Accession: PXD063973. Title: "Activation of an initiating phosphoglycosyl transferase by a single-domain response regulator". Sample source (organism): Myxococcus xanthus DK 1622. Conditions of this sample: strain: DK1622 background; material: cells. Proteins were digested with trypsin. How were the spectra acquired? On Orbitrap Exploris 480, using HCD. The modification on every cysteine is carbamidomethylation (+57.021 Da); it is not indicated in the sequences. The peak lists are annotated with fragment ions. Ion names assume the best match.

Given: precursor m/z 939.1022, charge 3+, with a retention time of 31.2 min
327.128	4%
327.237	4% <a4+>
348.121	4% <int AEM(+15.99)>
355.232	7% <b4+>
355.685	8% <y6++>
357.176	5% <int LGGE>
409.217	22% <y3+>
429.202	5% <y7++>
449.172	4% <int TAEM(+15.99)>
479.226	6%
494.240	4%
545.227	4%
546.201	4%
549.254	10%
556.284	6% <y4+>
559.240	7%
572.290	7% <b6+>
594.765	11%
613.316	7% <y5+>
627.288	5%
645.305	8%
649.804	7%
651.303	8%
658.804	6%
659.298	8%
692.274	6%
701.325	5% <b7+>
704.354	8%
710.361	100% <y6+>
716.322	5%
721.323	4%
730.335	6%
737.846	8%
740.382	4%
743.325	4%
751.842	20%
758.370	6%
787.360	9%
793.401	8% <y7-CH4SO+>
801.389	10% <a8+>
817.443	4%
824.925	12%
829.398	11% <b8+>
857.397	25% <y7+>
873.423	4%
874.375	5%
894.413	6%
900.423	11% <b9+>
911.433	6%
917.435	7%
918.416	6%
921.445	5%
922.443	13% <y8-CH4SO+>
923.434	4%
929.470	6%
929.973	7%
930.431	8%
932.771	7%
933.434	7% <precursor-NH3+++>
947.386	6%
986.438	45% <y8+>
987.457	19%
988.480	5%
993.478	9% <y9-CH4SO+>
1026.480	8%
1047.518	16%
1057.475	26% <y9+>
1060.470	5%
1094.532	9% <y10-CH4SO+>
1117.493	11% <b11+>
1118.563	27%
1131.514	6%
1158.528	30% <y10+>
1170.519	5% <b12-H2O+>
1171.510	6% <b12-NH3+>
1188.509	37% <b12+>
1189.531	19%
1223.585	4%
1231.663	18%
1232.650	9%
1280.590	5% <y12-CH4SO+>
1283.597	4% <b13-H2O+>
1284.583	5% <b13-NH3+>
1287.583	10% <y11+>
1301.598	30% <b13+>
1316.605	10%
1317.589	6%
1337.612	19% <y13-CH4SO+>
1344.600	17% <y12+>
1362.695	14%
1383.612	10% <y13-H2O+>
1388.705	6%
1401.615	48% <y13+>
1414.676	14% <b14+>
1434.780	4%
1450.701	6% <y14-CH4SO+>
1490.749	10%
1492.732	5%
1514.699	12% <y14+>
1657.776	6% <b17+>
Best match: GIALGCEQAGCALLGGETAEM(+15.99)PGFYAR (firm, 99%)
Elemental formula: C119H187N33O40S3; Precursor error: +2.6 ppm; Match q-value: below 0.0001; Organism: Myxococcus xanthus; Observed mass: 2814.285 Da
Probably co-isolated: ISGQGAMLATELTLEDAR (2+), giving 645.305 (b7+) | 704.354 (y6+) | 817.443 (y7+) | 1118.563 (y10+) | 1362.695 (y12+) | 1490.749 (y14+)